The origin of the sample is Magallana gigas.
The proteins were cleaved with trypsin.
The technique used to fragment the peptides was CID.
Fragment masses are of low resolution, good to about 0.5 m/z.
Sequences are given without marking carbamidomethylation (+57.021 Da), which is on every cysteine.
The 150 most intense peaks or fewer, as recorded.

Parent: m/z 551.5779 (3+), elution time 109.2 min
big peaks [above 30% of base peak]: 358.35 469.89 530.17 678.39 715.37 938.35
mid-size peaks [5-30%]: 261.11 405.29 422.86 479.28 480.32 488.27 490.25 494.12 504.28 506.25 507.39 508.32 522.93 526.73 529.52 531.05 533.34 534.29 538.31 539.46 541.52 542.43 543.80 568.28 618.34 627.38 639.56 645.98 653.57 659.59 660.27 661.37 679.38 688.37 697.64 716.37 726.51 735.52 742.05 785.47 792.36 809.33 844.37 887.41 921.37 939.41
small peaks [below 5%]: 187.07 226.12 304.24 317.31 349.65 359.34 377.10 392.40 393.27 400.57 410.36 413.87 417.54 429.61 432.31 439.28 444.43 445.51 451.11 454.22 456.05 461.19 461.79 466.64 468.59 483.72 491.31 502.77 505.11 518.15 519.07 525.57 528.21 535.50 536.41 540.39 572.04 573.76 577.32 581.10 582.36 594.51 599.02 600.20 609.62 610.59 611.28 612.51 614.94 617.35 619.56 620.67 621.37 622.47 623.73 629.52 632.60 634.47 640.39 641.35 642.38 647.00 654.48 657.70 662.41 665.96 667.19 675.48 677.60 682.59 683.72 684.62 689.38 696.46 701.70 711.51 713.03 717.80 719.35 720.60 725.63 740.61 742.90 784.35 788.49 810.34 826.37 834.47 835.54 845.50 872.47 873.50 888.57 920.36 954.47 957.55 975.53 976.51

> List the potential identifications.
VAFNDMMEPQWER
Match confidence: 0.99
Other candidates: none close

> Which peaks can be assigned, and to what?
304.24	y2
358.35	y5++
405.29	b7++
422.86	y6++
432.31	b4
469.89	b8++
488.27	y7++
490.25	y3
491.31	y3 M+1
530.17	b5-NH3
531.05	b5-NH3 M+1
618.34	y4
678.39	b6
679.38	b6 M+1
715.37	y5
716.37	y5 M+1
742.05	y11++
809.33	b7
810.34	b7 M+1
844.37	y6
845.50	y6 M+1
938.35	b8
939.41	b8 M+1
975.53	y7

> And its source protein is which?
MICOS complex subunit (A0A8W8L7J2), residues 82 to 94 (not unique: other genes encoding it, 1).

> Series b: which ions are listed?
b4, b6, b7 and b8.